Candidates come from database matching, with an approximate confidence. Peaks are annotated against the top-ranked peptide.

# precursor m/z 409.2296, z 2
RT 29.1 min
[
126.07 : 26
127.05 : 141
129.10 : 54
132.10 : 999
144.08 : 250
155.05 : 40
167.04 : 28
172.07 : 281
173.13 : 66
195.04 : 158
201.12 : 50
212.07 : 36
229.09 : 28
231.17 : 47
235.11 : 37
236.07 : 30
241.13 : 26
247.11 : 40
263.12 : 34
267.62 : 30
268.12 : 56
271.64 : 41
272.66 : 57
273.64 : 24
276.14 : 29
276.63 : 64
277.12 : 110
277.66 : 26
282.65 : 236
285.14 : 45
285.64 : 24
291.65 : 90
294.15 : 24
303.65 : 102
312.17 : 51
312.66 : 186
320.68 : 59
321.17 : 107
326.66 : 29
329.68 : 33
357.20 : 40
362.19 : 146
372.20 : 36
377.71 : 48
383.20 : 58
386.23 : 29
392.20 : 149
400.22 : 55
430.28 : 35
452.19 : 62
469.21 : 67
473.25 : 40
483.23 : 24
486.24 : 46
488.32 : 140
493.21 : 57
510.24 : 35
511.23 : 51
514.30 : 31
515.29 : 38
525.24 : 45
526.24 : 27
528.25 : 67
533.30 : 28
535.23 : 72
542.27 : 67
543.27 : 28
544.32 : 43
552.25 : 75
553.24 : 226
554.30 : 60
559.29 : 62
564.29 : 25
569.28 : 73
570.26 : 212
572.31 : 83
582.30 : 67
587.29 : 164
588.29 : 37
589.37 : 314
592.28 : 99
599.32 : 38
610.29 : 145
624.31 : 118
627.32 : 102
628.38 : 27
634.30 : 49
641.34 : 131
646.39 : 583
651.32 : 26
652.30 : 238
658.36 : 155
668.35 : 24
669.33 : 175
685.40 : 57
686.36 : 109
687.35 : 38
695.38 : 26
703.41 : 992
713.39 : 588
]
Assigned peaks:
m/z 132.10: y1
m/z 144.08: a2
m/z 155.05: b2-NH3
m/z 172.07: b2
m/z 173.13: int TV-CO
m/z 201.12: int TV
m/z 212.07: b3-NH3
m/z 229.09: b3
m/z 231.17: y2
m/z 235.11: b5-NH3 2+
m/z 285.14: b6-H2O 2+
m/z 285.64: b6-NH3 2+
m/z 294.15: b6 2+
m/z 372.20: int GGTR
m/z 400.22: precursor-H2O 2+
m/z 469.21: b5-NH3
m/z 486.24: b5
m/z 488.32: y4
m/z 559.29: a6
m/z 569.28: b6-H2O
m/z 570.26: b6-NH3
m/z 587.29: b6
m/z 589.37: y5
m/z 628.38: y6-H2O
m/z 646.39: y6
m/z 658.36: a7
m/z 668.35: b7-H2O
m/z 669.33: b7-NH3
m/z 685.40: y7-H2O
m/z 686.36: b7
m/z 703.41: y7
Candidate: NGGTRTVL
Conf.: 99%
Alternative assignments: none
Modifications: none
Cleavages seen: 7 of 7
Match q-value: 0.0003
Protein: Large ribosomal subunit protein eL6 (LOC113503104, A0A7E5WJ27)
Location: 80-87
Protein's organism: Trichoplusia ni
Measured neutral mass: 816.445 Da
Peptide ends: one end was not made by the enzyme
Residues whose order the peaks leave open: none

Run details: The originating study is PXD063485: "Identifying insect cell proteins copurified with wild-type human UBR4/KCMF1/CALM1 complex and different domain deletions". Organism: Trichoplusia ni. The sample: strain: High Five cells; material: purified recombinant human UBR4/KCMF1/CALM1 complex with copurified insect proteins; extract: HisTrap affinity and size-exclusion purification. The peptides come from proteins digested with trypsin. Spectra were recorded on Orbitrap Exploris 480 using HCD fragmentation.